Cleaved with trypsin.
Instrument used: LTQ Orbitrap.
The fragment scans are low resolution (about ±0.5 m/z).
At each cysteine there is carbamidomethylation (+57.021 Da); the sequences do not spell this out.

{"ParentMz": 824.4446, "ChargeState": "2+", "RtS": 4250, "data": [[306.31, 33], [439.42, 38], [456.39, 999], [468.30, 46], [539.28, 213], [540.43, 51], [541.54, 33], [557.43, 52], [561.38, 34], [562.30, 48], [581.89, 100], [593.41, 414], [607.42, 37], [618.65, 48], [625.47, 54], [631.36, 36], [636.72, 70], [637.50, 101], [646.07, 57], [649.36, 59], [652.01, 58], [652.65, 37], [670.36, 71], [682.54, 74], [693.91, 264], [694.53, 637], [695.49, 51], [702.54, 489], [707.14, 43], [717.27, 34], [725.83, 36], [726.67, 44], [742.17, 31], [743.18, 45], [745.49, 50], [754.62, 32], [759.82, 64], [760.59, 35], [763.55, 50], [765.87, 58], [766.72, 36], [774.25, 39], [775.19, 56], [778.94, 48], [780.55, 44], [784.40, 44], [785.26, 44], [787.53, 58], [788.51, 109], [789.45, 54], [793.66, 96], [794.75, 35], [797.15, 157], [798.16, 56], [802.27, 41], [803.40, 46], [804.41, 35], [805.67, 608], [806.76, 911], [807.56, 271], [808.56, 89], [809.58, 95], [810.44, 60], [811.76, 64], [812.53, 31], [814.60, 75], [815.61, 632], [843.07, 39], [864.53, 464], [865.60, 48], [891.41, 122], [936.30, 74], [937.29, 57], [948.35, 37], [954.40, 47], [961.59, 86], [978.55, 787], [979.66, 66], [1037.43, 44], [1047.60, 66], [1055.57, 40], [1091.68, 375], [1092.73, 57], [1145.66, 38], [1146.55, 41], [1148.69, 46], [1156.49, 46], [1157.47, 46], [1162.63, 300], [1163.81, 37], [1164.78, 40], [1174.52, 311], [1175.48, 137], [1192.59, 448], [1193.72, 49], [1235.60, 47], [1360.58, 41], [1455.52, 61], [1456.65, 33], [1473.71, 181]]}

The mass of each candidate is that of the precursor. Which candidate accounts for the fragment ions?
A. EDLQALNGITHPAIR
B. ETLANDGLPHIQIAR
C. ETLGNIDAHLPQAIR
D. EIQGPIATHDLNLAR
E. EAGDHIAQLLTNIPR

It's A: EDLQALNGITHPAIR. The counts of b and y ions that match are 20 for A, 4 for B, 6 for C, 5 for D and 6 for E.

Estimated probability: 99%
Fragment matches: y4 (456.39); y9 (978.55); y6 (694.53); parent-H2O++ (815.61); y13++ (702.54); y8 (864.53); b11 (1192.59); y5 (593.41); y10 (1091.68); b11-H2O (1174.52); y11 (1162.63); b5-H2O (539.28); b14 (1473.71); b11-H2O isotope (1175.48); y11++ (581.89); y9-NH3 (961.59); b6 (670.36); y9 isotope (979.66); y10 isotope (1092.73); b5 (557.43); y6 isotope (695.49); b11 isotope (1193.72); y8 isotope (865.60); b9 (954.40); b4-H2O (468.30); b7 (784.40); b13 (1360.58); b10 (1055.57); y11-NH3 (1145.66); y11 isotope (1163.81)